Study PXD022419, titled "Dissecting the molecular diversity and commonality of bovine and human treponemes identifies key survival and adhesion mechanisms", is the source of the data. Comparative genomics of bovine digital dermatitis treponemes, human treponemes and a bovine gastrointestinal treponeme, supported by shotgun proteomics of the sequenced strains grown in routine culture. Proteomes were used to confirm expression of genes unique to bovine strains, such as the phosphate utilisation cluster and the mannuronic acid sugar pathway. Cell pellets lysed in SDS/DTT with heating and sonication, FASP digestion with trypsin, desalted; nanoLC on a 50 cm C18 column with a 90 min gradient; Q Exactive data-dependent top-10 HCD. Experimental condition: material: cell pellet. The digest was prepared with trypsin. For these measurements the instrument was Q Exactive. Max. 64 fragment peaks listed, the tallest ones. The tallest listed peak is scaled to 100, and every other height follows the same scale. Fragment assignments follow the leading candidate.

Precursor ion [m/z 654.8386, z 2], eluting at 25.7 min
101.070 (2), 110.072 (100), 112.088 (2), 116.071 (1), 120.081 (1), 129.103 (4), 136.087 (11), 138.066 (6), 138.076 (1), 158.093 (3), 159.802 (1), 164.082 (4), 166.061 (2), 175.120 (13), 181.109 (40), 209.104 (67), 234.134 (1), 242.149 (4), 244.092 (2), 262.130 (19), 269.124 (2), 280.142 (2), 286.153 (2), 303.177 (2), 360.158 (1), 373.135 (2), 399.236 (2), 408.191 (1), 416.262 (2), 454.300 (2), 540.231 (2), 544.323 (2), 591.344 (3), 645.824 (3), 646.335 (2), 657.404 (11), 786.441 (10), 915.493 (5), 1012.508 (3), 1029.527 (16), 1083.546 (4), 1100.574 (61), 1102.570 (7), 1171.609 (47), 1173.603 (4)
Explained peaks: 175.120 is y1, 303.177 is y2, 416.262 is y3, 544.323 is y4, 657.404 is y5, 786.441 is y6, 915.493 is y7, 1029.527 is y8, 1100.574 is y9, 1171.609 is y10, 209.104 is b2, 280.142 is b3, 158.093 is y1-NH3, 286.153 is y2-NH3, 399.236 is y3-NH3, 1012.508 is y8-NH3, 1083.546 is y9-NH3, 262.130 is b3-H2O, 181.109 is a2, 645.824 is precursor-H2O++, 646.335 is precursor-NH3++, 242.149 is internal LQ, 244.092 is internal NE, 373.135 is internal NEE, 101.070 is immonium Q, 110.072 is immonium H, 112.088 is immonium R-NH3
Candidate peptides: {"HAANEELQLQR": "99%"}
PTMs: none
Intensity explained: 88%
Bond coverage: 10 of 10
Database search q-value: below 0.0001
Protein match: Band 7 domain-containing protein (FUT82_07710, A0A0B7H018)
Protein positions: 235-245
Measured neutral mass: 1307.663 Da